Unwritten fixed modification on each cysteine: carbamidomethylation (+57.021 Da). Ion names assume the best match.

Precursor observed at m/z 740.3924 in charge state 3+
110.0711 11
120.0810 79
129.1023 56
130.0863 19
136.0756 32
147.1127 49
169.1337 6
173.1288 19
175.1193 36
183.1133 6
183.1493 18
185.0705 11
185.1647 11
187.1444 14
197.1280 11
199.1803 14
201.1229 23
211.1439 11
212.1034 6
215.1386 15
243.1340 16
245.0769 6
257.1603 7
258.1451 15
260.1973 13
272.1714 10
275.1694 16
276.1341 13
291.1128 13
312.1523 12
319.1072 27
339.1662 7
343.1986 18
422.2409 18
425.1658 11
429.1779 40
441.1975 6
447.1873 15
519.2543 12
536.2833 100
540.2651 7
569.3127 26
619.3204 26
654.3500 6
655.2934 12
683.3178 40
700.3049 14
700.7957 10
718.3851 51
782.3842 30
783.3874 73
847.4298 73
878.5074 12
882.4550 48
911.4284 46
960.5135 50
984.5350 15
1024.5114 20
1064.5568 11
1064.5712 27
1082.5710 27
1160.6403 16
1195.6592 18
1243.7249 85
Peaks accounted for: 136.0756 [immonium Y]; 175.1193 [y1]; 211.1439 [b2-NH3]; 343.1986 [b3]; 422.2409 [b4-H2O]; 441.1975 [int PVDE]; 519.2543 [y4-NH3]; 536.2833 [y4]; 540.2651 [int PVDEV]; 619.3204 [y5-CH4SO]; 654.3500 [b6]; 683.3178 [y5]; 718.3851 [y6-CH4SO]; 782.3842 [y6]; 783.3874 [b7]; 847.4298 [y7-CH4SO]; 882.4550 [b8]; 911.4284 [y7]; 960.5135 [y8-CH4SO]; 1024.5114 [y8]; 1064.5568 [b10-H2O]; 1082.5710 [b10]; 1195.6592 [b11]
Rank 1: KVDPVDEVLSLLEVM[+15.9949]PYTR, firm, 99%
PTMs: oxidation on M15; Chemical formula: C99H163N23O32S; Precursor error: -0.1 ppm; Matched intensity: 48%; Source protein: Nuclear valosin-containing protein-like (LOC118267430, A0A2H1WAY0); Location: 517-535; Organism: Spodoptera frugiperda; Neutral mass: 2218.155 Da

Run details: Species in the dataset: Spodoptera frugiperda and Trichoplusia ni. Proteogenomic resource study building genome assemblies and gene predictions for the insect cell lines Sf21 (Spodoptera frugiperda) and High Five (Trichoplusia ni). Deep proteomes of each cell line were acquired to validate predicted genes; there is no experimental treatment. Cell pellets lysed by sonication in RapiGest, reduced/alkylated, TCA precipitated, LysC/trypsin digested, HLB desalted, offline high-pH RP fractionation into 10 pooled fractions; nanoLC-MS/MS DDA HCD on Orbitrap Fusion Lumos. Experimental condition: strain: Sf21; material: cells; extract: tryptic peptides, high pH reversed-phase prefractionated; method: MaxQuant Andromeda peak list, HCD FTMS. Proteolytic enzyme: trypsin. The peak lists were processed by MaxQuant, which moves fragments of known charge to their 1+ m/z.